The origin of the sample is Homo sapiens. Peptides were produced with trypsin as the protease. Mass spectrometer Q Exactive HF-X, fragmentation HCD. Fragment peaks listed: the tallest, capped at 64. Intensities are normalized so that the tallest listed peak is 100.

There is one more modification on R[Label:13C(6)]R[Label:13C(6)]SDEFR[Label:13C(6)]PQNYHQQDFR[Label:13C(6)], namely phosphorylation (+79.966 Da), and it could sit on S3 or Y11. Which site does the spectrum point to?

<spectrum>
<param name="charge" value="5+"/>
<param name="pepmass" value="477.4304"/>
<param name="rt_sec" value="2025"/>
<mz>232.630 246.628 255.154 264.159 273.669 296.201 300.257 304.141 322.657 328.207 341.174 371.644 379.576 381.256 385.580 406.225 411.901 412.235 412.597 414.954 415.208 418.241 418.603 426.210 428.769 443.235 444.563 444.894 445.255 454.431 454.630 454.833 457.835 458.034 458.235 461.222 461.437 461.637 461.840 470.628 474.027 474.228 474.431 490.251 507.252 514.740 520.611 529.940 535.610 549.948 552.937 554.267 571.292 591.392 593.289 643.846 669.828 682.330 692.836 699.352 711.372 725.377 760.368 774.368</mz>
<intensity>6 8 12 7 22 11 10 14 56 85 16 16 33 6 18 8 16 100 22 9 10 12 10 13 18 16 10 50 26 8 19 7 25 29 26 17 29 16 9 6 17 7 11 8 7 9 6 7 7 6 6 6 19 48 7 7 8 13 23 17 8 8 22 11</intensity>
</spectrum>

The peptide is R[Label:13C(6)]R[Label:13C(6)]S[Phospho]DEFR[Label:13C(6)]PQNYHQQDFR[Label:13C(6)], with the modification on S3. A fit to b3^2+ at 246.628, b4^2+ at 304.141 and b10^2+ at 692.836 is obtained with S3 and not with Y11.

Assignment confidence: 99%
Assigned peaks:
* 246.628 = b3^2+
* 255.154 = b4-98^2+
* 304.141 = b4^2+
* 328.207 = y2
* 341.174 = y5-18^2+
* 426.210 = y3-17
* 443.235 = y3
* 457.835 = prec-98^5+
* 458.034 = prec-98^5+ 13C
* 458.235 = prec-98^5+ 13C2
* 474.027 = prec-17^5+
* 474.228 = prec-17^5+ 13C
* 474.431 = prec-17^5+ 13C2
* 514.740 = b7-17^2+
* 549.948 = y12^3+
* 554.267 = y4-17
* 571.292 = y4
* 643.846 = b10-98^2+
* 682.330 = y5-17
* 692.836 = b10^2+
* 699.352 = y5
* 725.377 = b11-98^2+
* 774.368 = b11^2+